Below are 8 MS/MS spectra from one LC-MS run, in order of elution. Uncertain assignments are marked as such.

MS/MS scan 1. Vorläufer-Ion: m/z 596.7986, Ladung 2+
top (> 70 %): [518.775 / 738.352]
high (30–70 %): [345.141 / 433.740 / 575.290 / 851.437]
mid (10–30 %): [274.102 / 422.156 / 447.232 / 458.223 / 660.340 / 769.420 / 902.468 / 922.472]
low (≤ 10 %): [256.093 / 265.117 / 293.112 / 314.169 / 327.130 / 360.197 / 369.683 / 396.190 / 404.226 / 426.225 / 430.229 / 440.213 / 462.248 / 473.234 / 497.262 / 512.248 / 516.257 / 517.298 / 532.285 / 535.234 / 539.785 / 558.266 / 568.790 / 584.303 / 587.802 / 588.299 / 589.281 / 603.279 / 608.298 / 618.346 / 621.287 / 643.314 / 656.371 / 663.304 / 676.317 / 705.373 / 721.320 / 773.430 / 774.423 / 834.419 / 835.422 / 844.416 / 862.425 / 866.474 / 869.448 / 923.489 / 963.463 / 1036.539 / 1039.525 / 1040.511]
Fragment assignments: y_5 517.298 | y_6 +T 618.346 | y_7 +S 705.373 | y_8 +E 834.419 | y_9 +E 963.463 | y_9-H2O^2+ 473.234 | y_8 isotope 835.422
Plausible peptides:
* EVEESTDAALK with an M+1 precursor - medium

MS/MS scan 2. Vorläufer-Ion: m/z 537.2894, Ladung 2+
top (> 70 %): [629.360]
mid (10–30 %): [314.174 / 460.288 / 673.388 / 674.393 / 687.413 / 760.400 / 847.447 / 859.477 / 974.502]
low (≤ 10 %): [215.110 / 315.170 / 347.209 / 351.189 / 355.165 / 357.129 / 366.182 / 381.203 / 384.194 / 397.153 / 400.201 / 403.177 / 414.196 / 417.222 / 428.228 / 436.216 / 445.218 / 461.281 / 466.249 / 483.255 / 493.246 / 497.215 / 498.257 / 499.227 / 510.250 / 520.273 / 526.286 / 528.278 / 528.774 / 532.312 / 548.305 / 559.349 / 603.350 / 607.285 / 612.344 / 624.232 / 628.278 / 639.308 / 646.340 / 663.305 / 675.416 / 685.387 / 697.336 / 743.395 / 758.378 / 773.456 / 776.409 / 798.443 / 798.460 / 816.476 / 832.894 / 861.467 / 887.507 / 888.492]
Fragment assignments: y_3 +TAR 347.209 | y_4 +L 460.288 | y_5 +V 559.349 | y_6 +Q 687.413 | y_7-NH3 798.443 | precursor-NH3^2+ 528.278 | precursor-NH3^2+ isotope 528.774
Plausible peptides:
* DAAQQVLTAR with an M+1 precursor - low
* DAAQ[+0.9840]QVLTAR - very low
The 1 Da shift has two readings: isotope or deamidation.

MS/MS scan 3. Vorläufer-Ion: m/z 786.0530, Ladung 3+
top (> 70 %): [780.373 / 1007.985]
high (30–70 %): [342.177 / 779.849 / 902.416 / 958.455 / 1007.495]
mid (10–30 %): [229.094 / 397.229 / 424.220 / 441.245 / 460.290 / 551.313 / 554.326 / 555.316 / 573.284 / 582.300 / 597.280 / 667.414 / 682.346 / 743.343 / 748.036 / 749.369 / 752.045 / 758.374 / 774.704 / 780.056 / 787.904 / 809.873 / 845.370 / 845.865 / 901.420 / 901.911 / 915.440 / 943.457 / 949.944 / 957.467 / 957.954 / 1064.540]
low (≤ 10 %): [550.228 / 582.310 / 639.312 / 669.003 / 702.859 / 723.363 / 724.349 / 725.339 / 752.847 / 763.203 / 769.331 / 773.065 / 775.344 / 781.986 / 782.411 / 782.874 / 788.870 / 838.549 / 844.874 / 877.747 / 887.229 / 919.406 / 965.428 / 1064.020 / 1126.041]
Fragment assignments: y_4 460.290 | y_10^2+ 597.280 | y_14^2+ 779.849 | y_15^2+ +M 845.370 | y_16^2+ +L 901.911 | y_17^2+ +L 958.455 | y_18^2+ +V 1007.985 | y_19^2+ +I 1064.540 | y_20^3+ +N 748.036 | b_2 +NN 229.094 | b_3 +I 342.177 | b_4 +V 441.245 | b_5 +L 554.326 | b_6 +L 667.414 | b_11^2+ 582.300 | b_15^2+ 809.873 | y_17-NH3^2+ 949.944 | b_4-NH3 424.220 | precursor-H2O^3+ 780.056 | precursor-NH3^3+ 780.373 | y_15^2+ isotope 845.865 | y_16^2+ isotope 902.416
Plausible peptides:
* NNIVLLMGHGNPDENYN[+0.9840]ANKK - medium
* NNIVLLMGHGNPDEN[+0.9840]YNANKK - very low
The site of the modification is ambiguous.

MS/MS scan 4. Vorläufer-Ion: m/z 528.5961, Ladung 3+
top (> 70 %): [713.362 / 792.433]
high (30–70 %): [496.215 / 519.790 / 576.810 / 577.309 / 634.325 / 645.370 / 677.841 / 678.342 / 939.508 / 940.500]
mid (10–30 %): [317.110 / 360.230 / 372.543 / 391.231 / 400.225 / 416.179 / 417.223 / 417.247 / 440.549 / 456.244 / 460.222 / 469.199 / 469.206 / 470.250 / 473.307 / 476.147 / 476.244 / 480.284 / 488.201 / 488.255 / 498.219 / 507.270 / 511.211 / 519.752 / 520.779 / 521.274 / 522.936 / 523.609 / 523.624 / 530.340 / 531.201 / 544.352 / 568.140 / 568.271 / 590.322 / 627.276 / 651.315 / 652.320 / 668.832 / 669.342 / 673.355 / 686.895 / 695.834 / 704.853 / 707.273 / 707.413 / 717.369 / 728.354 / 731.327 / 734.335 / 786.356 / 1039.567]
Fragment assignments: y_4 530.340 | y_5 +D 645.370 | y_6 +F 792.433 | y_7 +F 939.508 | y_7^2+ 470.250 | y_8^2+ +V 519.790 | y_9^2+ +N[+0.9840] 577.309 | y_10^2+ +N 634.325 | y_11^2+ +S 677.841 | y_12^2+ +A 713.362 | y_3-NH3 400.225 | y_11-H2O^2+ 668.832 | y_12-NH3^2+ 704.853 | b_7-H2O 627.276 | internal SNN[+0.9840] 317.110 | internal SNN[+0.9840]V 416.179 | y_11^2+ isotope 678.342
Plausible peptides:
* GTASNN[+0.9840]VFFDINKR - low
* GTASN[+0.9840]NVFFDINKR - very low
The site of the modification is ambiguous.

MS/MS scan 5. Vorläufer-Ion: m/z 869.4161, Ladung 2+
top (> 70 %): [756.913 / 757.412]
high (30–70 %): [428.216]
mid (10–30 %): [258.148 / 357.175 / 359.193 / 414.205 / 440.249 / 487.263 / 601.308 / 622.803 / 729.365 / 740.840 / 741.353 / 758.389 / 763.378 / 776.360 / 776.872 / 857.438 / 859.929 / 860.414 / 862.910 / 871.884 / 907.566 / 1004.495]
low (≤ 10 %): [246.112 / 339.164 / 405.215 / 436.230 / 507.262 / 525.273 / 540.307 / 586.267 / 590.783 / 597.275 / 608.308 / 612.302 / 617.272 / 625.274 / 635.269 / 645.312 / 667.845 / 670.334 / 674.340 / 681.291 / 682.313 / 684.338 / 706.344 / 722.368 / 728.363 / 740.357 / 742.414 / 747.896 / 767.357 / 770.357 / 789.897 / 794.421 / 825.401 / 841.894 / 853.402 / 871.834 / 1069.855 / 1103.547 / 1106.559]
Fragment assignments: y_4 487.263 | y_5 +N 601.308 | y_6 +Q 729.365 | y_7 +Q 857.438 | y_8 +F 1004.495 | y_9 +V 1103.547 | y_12^2+ +FN[+0.9840]D 740.840 | y_13^2+ +A 776.360 | b_3 +SVA 258.148 | b_4 +F 405.215 | b_6 +N[+0.9840]D 635.269 | y_13-H2O^2+ 767.357 | precursor-H2O^2+ 860.414
Plausible peptides:
* SVAFN[+0.9840]DVFQQNPNTR - fairly high
Error: +3.4 ppm | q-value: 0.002

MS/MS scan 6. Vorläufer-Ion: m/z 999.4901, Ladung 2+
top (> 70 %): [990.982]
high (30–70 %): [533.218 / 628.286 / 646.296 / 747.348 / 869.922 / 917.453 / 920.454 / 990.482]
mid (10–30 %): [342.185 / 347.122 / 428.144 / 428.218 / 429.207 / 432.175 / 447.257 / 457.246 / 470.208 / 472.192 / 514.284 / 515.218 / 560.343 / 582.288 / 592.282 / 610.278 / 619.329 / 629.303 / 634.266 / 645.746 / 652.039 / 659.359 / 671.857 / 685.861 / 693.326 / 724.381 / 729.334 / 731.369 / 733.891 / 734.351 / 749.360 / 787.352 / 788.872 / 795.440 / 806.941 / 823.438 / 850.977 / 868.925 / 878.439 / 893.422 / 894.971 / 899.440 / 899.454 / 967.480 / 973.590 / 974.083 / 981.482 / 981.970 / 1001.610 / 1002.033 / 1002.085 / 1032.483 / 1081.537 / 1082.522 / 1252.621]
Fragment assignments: y_4 447.257 | y_5 +L 560.343 | y_10 1081.537 | y_17^2+ 869.922 | y_18^2+ +T 920.454 | b_5 432.175 | b_6 +T 533.218 | b_7 +I 646.296 | b_8 +T 747.348 | b_10 +GL 917.453 | b_11 +D 1032.483 | y_14-H2O^2+ 724.381 | b_6-H2O 515.218 | b_7-H2O 628.286 | b_8-H2O 729.334 | b_9-NH3 787.352 | b_10-H2O 899.454 | precursor-H2O^2+ 990.482 | precursor-NH3^2+ 990.982
Plausible peptides:
* GTTN[+0.9840]GTITGLDGDFSLSNVK - low
* GTTN[+0.9840]GTITGIDGDFSLSNVK - low
These differ only by I and L, which have the same mass.

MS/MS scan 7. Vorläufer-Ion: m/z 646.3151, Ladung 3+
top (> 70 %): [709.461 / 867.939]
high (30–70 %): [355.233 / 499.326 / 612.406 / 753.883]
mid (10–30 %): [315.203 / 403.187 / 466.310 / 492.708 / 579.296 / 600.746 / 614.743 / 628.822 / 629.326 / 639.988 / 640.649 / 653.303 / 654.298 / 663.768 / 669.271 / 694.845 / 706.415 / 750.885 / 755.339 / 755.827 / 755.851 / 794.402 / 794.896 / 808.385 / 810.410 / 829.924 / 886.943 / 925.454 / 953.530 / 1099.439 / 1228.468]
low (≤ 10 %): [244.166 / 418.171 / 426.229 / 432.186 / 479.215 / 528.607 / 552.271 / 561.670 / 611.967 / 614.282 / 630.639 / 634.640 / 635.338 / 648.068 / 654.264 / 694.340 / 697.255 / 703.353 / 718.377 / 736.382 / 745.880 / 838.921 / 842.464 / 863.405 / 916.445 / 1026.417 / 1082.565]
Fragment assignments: y_8 842.464 | y_12^2+ 628.822 | y_13^2+ +M 694.340 | y_14^2+ +I 750.885 | y_15^2+ +S 794.402 | y_16^2+ +A 829.924 | y_17^2+ +N 886.943 | b_4-H2O 418.171 | precursor-H2O^3+ 639.988 | y_12^2+ isotope 629.326 | y_13^2+ isotope 694.845 | y_15^2+ isotope 794.896
Plausible peptides:
* YNASIMVDEAHGLGVFGR with an M+1 precursor - fairly high
* YN[+0.9840]ASIMVDEAHGLGVFGR - very low
The 1 Da shift has two readings: isotope or deamidation.
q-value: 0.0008

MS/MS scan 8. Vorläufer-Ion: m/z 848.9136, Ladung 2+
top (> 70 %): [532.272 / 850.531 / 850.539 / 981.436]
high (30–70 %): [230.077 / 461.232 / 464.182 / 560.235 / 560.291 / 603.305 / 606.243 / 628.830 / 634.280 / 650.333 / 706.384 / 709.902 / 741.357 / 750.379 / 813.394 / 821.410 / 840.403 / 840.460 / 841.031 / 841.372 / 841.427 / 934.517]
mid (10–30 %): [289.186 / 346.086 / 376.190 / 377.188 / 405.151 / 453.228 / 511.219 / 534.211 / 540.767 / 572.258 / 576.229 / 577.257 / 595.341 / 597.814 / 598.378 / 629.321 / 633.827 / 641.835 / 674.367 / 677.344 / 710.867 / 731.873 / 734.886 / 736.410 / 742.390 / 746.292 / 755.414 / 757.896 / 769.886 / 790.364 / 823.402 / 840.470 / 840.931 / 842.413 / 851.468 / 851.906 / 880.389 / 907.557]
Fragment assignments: y_3 +AAK 289.186 | y_5 +GD 461.232 | y_6 +A 532.272 | y_7 +A 603.305 | y_8 +F 750.379 | y_9 +A 821.410 | y_10 +L 934.517 | y_15^2+ 731.873 | y_16^2+ +Y 813.394 | b_4 464.182 | b_5 +L 577.257 | b_6 +G 634.280 | b_5-NH3 560.235 | b_7-NH3 746.292 | precursor-NH3^2+ 840.403
Plausible peptides:
* AYN[+0.9840]NLGELAFAAGDAAK - medium
* AYNN[+0.9840]LGELAFAAGDAAK - very low
The site of the modification is ambiguous.

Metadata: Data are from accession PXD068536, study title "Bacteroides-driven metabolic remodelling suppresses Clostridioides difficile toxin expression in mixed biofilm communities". This sample is of Phocaeicola dorei CL02T00C15 origin. The study asks how Bacteroides species change Clostridioides difficile toxin expression in mixed biofilms. Proteomics compares Phocaeicola (Bacteroides) dorei biofilms grown alone with biofilms co-cultured with C. difficile, three biological replicates each. The sample: strain: CL02T00C15; medium: SAB+ broth. Cleavage enzyme: trypsin. Measured on timsTOF Pro.